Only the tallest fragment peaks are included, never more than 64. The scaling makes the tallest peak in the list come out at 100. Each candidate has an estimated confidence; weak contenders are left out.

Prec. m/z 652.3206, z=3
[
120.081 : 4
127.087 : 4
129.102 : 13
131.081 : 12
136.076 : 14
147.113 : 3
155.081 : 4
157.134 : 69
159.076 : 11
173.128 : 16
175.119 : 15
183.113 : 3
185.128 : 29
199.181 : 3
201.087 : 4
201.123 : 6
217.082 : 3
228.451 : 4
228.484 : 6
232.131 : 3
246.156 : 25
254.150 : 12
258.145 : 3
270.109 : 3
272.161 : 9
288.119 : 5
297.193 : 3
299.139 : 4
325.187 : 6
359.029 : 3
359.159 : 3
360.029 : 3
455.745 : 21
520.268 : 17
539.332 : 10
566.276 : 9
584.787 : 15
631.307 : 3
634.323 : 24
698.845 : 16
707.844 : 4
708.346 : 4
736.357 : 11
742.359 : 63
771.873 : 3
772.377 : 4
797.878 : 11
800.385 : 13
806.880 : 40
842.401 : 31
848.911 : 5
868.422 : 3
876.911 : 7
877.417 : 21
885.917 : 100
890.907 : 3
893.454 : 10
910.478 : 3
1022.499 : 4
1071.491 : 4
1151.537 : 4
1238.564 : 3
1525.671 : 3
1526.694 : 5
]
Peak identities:
  127.087 int. GP-CO
  131.081 int. SA-CO
  155.081 int. GP
  157.134 a2
  159.076 int. SA
  173.128 int. LS-CO
  175.119 y1
  183.113 int. LS-H2O
  185.128 b2
  201.087 int. AE
  201.123 int. LS
  217.082 int. ES
  246.156 y2
  254.150 b3-H2O
  270.109 int. SAE-H2O
  272.161 b3
  288.119 int. SAE
  325.187 b4-H2O
  455.745 y9++
  520.268 y10++
  584.787 y11++
  634.323 y12++
  698.845 y13++
  742.359 y14++
  797.878 y15-H2O++
  806.880 y15++
  842.401 y16++
  876.911 y17-H2O++
  885.917 y17++
  893.454 y9-NH3
  910.478 y9
  1022.499 y10-NH3
  1151.537 y11-NH3
Rank 1: ALSAESEVEEPARGPGEAR - confident
Elemental formula: C80H131N25O32
Theoretical neutral mass: 1953.9392 Da
Mass error: +0.4 ppm
Share of listed intensity explained: 77%
Cleavages seen: 11 of 18
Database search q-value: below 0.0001
Species: Homo sapiens
Order not fixed by the main ion series: A1-L2, P11-E17

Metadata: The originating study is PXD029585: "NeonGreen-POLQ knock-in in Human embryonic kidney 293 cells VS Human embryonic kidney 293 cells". Species: Homo sapiens. Recorded for this sample: strain: HEK-293T; material: nuclear extract; extract: mNeonGreen-Trap immunoprecipitation. Digestion protease: trypsin. Instrument: Orbitrap Exploris 480, HCD.